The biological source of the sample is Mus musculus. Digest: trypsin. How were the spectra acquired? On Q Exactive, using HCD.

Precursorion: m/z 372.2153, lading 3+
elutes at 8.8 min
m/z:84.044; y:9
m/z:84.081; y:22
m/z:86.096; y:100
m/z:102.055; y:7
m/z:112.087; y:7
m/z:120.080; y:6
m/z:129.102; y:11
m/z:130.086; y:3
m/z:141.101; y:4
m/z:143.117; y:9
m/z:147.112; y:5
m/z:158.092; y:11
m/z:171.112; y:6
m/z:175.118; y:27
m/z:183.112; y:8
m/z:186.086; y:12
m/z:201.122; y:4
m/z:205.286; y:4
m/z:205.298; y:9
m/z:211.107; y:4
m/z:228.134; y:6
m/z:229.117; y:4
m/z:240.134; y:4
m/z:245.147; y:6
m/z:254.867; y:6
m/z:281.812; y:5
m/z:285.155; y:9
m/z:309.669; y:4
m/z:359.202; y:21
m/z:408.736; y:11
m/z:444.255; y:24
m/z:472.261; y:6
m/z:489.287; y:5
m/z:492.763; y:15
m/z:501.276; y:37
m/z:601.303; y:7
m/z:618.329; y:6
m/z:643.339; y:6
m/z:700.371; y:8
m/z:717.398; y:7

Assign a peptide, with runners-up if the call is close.
* INAVVETGRR 99%

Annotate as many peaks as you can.
84.044	imm E-H2O
86.096	imm L/I
102.055	imm E
112.087	imm R-NH3
143.117	AV-CO internal
158.092	y1-NH3
171.112	AV internal
175.118	y1
186.086	NA internal
201.122	VE-CO internal
211.107	b2-NH3
228.134	b2
229.117	VE internal
245.147	y4^2
285.155	NAV internal
309.669	y5^2
359.202	y6^2
408.736	y7^2
444.255	y8^2
472.261	y4-NH3
489.287	y4
492.763	y9-NH3^2
501.276	y9^2
601.303	y5-NH3
618.329	y5
700.371	y6-NH3
717.398	y6